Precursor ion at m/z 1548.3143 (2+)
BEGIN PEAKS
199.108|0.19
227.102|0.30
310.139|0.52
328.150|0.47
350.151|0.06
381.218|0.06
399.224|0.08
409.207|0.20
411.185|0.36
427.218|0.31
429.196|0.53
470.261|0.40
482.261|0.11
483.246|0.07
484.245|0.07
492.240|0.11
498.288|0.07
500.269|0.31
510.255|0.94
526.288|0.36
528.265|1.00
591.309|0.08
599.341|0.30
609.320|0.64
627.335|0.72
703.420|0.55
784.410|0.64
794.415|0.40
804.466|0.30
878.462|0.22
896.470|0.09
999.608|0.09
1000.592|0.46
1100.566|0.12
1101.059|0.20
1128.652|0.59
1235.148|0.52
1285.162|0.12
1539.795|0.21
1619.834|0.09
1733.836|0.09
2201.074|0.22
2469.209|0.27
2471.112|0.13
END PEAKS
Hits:
1. TPETVVPTAPELQISTSTDQPVTPK[Label:13C(6)15N(2)]PTSR[Label:13C(6)15N(4)], very likely
Mass error: -0.4 ppm; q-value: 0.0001; Protein match: Mediator of DNA damage checkpoint protein 1 (MDC1, Q14676); Protein positions: 1321-1349; Observed mass: 3094.614 Da
Fragment assignments:
ion	m/z
b2	199.108
internal-PE	227.102
b3-H2O	310.139
b3	328.150
b4-H2O	411.185
internal-PETV	427.218
b4	429.196
y4	470.261
a5	500.269
b5-H2O	510.255
internal-PETVV	526.288
b5	528.265
a6	599.341
b6-H2O	609.320
b6	627.335
y6	703.420
y7	804.466
b9-H2O	878.462
b9	896.470
y9	1000.592
y10	1128.652
y23^2+	1235.148
precursor-NH3^2+	1539.795
y15	1619.834

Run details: Origin (species): Homo sapiens. Recorded for this sample: strain: HEK293T; material: nuclear extract pull-down; extract: mononucleosome pull-down, in-gel digest; bait: H2AK119ub1 mononucleosome and unmodified H2A mononucleosome mixed. The digestion used trypsin. Spectra were acquired by HCD fragmentation; the instrument was Q Exactive.